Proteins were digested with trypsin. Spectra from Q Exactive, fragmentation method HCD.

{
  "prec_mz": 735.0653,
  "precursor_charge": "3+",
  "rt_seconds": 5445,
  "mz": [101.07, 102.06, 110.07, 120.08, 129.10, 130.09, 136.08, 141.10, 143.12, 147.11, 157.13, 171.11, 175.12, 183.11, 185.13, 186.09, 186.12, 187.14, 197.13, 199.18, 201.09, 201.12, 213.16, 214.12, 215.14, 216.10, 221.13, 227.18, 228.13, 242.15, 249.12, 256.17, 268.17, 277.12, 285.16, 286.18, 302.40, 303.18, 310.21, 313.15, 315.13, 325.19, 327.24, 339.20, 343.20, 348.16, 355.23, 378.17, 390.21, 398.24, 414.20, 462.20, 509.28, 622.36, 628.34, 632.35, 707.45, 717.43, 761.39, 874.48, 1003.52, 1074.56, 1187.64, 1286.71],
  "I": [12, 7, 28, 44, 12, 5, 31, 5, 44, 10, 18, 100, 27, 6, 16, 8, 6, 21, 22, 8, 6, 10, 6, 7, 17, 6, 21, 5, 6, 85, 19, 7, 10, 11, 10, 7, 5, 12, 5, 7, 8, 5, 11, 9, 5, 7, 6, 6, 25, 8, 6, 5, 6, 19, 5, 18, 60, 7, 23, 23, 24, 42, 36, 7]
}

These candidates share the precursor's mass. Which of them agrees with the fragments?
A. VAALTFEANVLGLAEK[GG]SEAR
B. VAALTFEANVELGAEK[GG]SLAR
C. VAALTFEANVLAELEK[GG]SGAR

Result: C, VAALTFEANVLAELEK[GG]SGAR.

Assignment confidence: firm
Marked peaks: imm E at 102.06; imm F at 120.08; a2 at 143.12; int. AL-CO at 157.13; b2 at 171.11; y1 at 175.12; int. AL at 185.13; int. AN at 186.09; int. NV-CO at 186.12; int. LT-CO at 187.14; int. LT-H2O at 197.13; int. EA at 201.09; int. VL at 213.16; int. NV at 214.12; int. LT at 215.14; int. SGA at 216.10; int. TF-CO at 221.13; b3 at 242.15; int. TF at 249.12; int. AAL at 256.17; int. ALT-H2O at 268.17; int. FE at 277.12; int. ANV at 285.16; int. ALT at 286.18; y3 at 303.18; int. EAN at 315.13; a4 at 327.24; int. FEA at 348.16; b4 at 355.23; int. TFE at 378.17; y4 at 390.21; int. ANVL at 398.24; int. EANV at 414.20; int. FEAN at 462.20; y5 at 632.35; y6 at 761.39; y7 at 874.48; y8 at 1003.52; y9 at 1074.56; y10 at 1187.64; y11 at 1286.71